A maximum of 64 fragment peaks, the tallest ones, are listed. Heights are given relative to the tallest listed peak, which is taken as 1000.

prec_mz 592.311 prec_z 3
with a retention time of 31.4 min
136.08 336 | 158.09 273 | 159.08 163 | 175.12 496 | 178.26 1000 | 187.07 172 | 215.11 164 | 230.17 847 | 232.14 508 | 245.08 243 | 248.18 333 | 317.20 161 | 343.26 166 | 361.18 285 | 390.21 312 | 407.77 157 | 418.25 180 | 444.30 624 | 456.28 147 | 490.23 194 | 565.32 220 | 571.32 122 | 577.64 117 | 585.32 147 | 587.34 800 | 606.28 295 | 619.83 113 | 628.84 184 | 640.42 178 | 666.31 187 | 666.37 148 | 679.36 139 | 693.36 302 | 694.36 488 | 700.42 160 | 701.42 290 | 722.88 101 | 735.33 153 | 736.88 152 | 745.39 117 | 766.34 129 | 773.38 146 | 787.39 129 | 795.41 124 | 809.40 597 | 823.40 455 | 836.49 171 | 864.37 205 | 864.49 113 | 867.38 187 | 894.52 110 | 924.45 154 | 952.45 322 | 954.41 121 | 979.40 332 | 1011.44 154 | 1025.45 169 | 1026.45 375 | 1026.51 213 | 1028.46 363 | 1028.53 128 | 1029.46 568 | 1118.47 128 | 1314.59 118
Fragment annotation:
175.12 → y1 +R
390.21 → y3 +SQ
606.28 → y5 +SE
735.33 → y6 +E
864.37 → y7 +E
979.40 → y8 +D
666.31 → y11²⁺ +PVR
343.26 → b1 +[TMT6plex]-L
444.30 → b2 +T
640.42 → b4 +PV
456.28 → b6²⁺ +RD
585.32 → b8²⁺ +EE
628.84 → b9²⁺ +S
693.36 → b10²⁺ +E
736.88 → b11²⁺ +S
158.09 → y1-NH3
1118.47 → y9-NH3
1314.59 → y11-NH3
894.52 → b6-NH3
619.83 → b9-H2O²⁺
230.17 → intact tag
Hits:
1) [TMT6plex]-LTPVRDEESESQR | confident, 99%
Modified residues: a TMT 6/10/11-plex tag on the N-terminus
Formula: C70[13C]4H124N21[15N]O28
Calculated monoisotopic mass: 1773.9060 Da
Observed mass: 1773.911 Da
Peptide ends: one end was not made by the enzyme
Residues whose order the peaks leave open: P3-V4

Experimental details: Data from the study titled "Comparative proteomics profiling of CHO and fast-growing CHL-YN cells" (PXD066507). This sample is of Cricetulus griseus origin. Sample details: tmt channels: CHO-K1-IgG cells, CHL-YN-IgG cells, lung tissue (triplicates); fraction: 23. Proteins were subjected to digestion with trypsin. The peptide ions were fragmented by HCD; the mass spectrometer was Orbitrap Fusion Lumos.